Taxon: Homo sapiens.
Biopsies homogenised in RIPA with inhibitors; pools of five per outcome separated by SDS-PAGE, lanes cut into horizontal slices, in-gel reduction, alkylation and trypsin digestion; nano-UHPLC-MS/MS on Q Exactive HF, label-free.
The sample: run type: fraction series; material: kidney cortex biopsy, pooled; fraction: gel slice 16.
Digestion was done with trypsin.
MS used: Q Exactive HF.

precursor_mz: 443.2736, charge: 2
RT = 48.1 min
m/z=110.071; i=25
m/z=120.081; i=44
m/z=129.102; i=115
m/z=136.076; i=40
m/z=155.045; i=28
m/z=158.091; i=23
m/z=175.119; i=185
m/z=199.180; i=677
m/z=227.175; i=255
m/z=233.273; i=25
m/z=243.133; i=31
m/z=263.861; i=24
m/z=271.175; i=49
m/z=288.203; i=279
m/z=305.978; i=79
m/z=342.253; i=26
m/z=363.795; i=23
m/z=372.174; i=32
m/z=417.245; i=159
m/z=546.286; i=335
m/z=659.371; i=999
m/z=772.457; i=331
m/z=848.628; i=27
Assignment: ILIEELR
Estimated probability: 0.50
Could also be: LILEELR 0.50
These differ only by I and L, which have the same mass.
Observed mass: 884.533 Da
Ions assigned for the leading candidate: 659.371 = y(5), 199.180 = a(2), 546.286 = y(4), 772.457 = y(6), 288.203 = y(2), 227.175 = b(2), 175.119 = y(1), 417.245 = y(3), 271.175 = y(2)-NH3, 372.174 = internal IEE, 243.133 = internal IE, 158.091 = y(1)-NH3